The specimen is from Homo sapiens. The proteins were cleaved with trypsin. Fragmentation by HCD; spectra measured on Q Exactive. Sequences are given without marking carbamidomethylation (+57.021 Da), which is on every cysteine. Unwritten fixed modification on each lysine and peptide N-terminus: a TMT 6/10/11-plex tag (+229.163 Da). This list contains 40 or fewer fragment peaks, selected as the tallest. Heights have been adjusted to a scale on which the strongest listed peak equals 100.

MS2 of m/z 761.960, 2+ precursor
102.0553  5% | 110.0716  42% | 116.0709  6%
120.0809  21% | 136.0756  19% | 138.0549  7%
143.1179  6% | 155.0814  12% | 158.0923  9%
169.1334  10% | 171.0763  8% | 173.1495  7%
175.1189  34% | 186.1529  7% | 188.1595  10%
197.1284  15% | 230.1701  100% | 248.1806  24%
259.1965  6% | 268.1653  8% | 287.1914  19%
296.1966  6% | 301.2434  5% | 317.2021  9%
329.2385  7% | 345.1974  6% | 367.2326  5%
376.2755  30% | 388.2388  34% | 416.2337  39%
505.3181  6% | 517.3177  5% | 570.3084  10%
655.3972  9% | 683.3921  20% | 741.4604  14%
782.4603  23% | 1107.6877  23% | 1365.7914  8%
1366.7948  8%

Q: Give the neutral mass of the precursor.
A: 1521.905 Da [(m/z − 1.00728) × 2].

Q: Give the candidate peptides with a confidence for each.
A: GEPGLVPVVTGIR (confidence 99%)

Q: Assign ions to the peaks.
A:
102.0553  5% imm E | 110.0716  42% ? | 116.0709  6% ?
120.0809  21% ? | 136.0756  19% ? | 138.0549  7% ?
143.1179  6% ? | 155.0814  12% ? | 158.0923  9% y1-NH3
169.1334  10% ? | 171.0763  8% ? | 173.1495  7% ?
175.1189  34% y1 | 186.1529  7% ? | 188.1595  10% ?
197.1284  15% ? | 230.1701  100% cleaved tag | 248.1806  24% ?
259.1965  6% a1 | 268.1653  8% PGL internal | 287.1914  19% b1
296.1966  6% VPV internal | 301.2434  5% ? | 317.2021  9% ?
329.2385  7% ? | 345.1974  6% ? | 367.2326  5% PGLV internal
376.2755  30% ? | 388.2388  34% a2 | 416.2337  39% b2
505.3181  6% ? | 517.3177  5% ? | 570.3084  10% b4
655.3972  9% a5 | 683.3921  20% b5 | 741.4604  14% y7
782.4603  23% b6 | 1107.6877  23% y11 | 1365.7914  8% ?
1366.7948  8% ?

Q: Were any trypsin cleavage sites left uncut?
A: None.